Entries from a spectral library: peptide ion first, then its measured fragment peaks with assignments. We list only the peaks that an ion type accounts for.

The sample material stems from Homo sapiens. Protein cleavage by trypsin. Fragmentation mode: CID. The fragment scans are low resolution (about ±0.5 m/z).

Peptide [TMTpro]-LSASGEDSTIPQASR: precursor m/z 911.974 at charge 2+
BEGIN PEAKS
(390.32; 0.10) a1
(418.34; 0.22) b1
(505.25; 0.09) b2
(558.33; 0.67) y5
(559.29; 0.08) y5 isotope
(663.38; 0.08) b4
(849.40; 0.13) b6
(859.49; 1.00) y8
(860.48; 0.21) y8 isotope
(902.93; 0.27) precursor-H2O++
(964.50; 0.63) b7
(965.47; 0.12) b7 isotope
(974.44; 0.13) y9
(1134.51; 0.09) b9-H2O
(1152.56; 0.15) b9
(1160.55; 0.09) y11
(1247.63; 0.48) y12
(1248.59; 0.14) y12 isotope
(1265.65; 0.35) b10
(1266.61; 0.13) b10 isotope
(1318.61; 0.10) y13
(1405.65; 0.51) y14
(1406.65; 0.18) y14 isotope
END PEAKS
Match probability: 99%

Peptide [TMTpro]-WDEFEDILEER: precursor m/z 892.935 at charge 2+
BEGIN PEAKS
(491.15; 0.15) b1
(606.27; 0.43) b2
(659.40; 1.00) y5
(660.47; 0.13) y5 isotope
(883.83; 0.25) precursor-H2O++
(1011.51; 0.16) b5
(1050.49; 0.12) y8
(1126.49; 0.84) b6
(1127.50; 0.33) b6 isotope
(1179.54; 0.62) y9
(1294.61; 0.28) y10
(1481.67; 0.31) b9
END PEAKS
Match probability: 90%
Could also be: [TMTpro]-WDEFEDIELER (5%)

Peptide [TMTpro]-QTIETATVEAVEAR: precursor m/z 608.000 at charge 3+
BEGIN PEAKS
(246.16; 0.13) y2
(375.20; 0.31) y3
(474.28; 0.39) y4
(516.29; 0.16) b2-H2O or b7-H2O++
(525.40; 0.30) b7++
(545.34; 0.27) y5
(565.80; 1.00) b8-H2O++
(574.83; 0.21) b8++
(602.01; 0.40) precursor-H2O+++
(639.34; 0.22) b9++
(647.36; 0.10) b3
(674.34; 0.66) y6
(674.83; 0.48) b10++
(724.37; 0.55) b11++
(773.39; 0.14) y7
(788.84; 0.17) b12++
(824.78; 0.13) b13++
(874.48; 0.23) y8
END PEAKS
Match probability: 99%